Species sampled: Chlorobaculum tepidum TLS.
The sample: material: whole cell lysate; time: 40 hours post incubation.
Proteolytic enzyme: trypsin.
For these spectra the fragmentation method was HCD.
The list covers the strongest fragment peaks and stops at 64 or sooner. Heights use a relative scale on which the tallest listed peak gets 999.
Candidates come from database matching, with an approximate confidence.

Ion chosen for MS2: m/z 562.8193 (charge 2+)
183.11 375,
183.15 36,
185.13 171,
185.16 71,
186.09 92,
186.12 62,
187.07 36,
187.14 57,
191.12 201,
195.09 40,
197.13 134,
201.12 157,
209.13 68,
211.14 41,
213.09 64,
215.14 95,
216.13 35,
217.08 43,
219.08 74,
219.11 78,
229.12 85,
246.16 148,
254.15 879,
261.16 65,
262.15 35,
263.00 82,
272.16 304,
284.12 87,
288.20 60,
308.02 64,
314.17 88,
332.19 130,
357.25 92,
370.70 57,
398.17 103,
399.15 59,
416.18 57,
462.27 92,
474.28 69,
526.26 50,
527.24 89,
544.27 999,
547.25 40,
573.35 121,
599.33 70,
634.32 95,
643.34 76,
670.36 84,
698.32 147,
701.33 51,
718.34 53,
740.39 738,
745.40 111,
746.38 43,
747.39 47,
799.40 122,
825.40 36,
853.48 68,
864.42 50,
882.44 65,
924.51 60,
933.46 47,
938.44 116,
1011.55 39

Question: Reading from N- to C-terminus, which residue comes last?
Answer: K, lysine.

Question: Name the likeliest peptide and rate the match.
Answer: LSALPVPDANK
Confidence: 99%

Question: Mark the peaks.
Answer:
mz,ion
261.16,y2
332.19,y3
544.27,y5
643.34,y6
740.39,y7
370.70,y7 2+
853.48,y8
924.51,y9
1011.55,y10
201.12,b2
272.16,b3
526.26,y5-H2O
527.24,y5-NH3
183.11,b2-H2O
254.15,b3-H2O
183.15,int LP-CO
185.13,int AL
186.09,int AN
187.07,int DA
197.13,int PV
211.14,int LP
213.09,int PD
284.12,int PDA
398.17,int PDAN
Likely also present: IDMSEYM(ox)EAHTVSR (3+), giving b2 229.12, y2 262.15, y4 462.27, y5 599.33, y6 670.36, y7 799.40